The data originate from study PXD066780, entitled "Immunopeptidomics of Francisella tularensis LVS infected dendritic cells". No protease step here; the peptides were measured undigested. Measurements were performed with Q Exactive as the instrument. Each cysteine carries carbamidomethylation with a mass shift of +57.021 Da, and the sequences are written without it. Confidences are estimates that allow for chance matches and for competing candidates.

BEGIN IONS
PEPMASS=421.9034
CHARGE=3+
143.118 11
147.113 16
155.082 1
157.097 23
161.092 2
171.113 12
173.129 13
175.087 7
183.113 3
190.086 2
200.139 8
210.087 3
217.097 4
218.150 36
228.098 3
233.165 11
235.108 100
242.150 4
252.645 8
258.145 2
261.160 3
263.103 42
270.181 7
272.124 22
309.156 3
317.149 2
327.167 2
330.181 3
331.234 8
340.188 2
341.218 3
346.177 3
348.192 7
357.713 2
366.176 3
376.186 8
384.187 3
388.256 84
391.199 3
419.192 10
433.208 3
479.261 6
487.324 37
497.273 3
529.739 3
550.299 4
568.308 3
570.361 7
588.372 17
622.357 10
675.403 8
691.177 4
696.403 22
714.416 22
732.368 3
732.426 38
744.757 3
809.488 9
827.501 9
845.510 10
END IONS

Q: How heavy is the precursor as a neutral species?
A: Applying (m/z − 1.00728) × 3 yields 1262.688 Da.

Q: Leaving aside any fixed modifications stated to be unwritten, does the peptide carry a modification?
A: Modifications to report: none.

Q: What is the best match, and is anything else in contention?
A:
* GVDFIGSTVGLAK [very high, 99%]

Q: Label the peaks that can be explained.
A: 147.113 y1, 218.150 y2, 331.234 y3, 388.256 y4, 487.324 y5, 588.372 y6, 675.403 y7, 732.426 y8, 845.510 y9, 157.097 b2, 272.124 b3, 419.192 b4, 200.139 y2-18, 570.361 y6-18, 714.416 y8-18, 357.713 y8-18^2+, 827.501 y9-18, 391.199 a4, 143.118 int(IG-28), 171.113 int(IG), 233.165 int(FI-28), 235.108 int(DF-28), 242.150 int(GLA), 258.145 int(IGS), 261.160 int(FI), 263.103 int(DF), 270.181 int(VGL), 341.218 int(VGLA), 376.186 int(DFI), 433.208 int(DFIG)

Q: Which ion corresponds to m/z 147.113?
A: The ion at m/z 147.113 is y1, corresponding to the last residue (K), charge 1+.

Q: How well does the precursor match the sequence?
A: theoretical_mz=421.9030; error=+1.0 ppm.

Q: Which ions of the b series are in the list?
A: b2, b3 and b4.

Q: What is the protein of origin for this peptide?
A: Disintegrin and metalloproteinase domain-containing protein 8 (Adam8, Q05910, Mus musculus), residues 288 to 300.